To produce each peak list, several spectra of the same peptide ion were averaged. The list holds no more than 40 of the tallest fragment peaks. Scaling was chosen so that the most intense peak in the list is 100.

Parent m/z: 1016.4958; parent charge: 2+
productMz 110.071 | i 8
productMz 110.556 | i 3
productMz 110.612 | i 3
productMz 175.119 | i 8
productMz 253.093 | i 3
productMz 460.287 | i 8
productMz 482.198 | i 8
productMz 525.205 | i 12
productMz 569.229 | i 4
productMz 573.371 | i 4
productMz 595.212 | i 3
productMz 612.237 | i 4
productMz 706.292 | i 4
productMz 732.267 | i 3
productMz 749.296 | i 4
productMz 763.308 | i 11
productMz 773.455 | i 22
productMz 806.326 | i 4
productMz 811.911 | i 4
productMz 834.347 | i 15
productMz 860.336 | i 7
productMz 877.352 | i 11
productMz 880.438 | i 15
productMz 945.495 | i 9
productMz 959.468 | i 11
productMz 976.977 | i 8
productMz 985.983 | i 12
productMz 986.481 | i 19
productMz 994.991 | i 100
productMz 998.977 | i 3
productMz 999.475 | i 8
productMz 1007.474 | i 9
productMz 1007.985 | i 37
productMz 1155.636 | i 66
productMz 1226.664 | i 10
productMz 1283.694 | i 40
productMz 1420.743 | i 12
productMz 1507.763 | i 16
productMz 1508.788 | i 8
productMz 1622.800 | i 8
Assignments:
  175.119 y1
  460.287 y4
  573.371 y5
  773.455 y7
  945.495 y9
  1155.636 y11
  1226.664 y12
  1283.694 y13
  1420.743 y14
  1622.800 y16
  811.911 y16^2
  880.438 y17^2
  525.205 b5
  612.237 b6
  749.296 b7
  877.352 b9
  1007.985 prec-NH3^2
  253.093 internal HD
  110.071 imm H
Peptide call: AGT[Carbamyl]HDSHGAPLGDAEIALTR - very high, 99%
Modified residues: carbamylation on T3 | Calculated mass: 2030.9770 Da | Intensity explained: 52% | Protein's organism: Escherichia coli | Stretches of unproven order: A1-T3, P10-L11, G12-D13, A14-E15, A17-T19

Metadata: The material is from Escherichia coli. These are HCD spectra.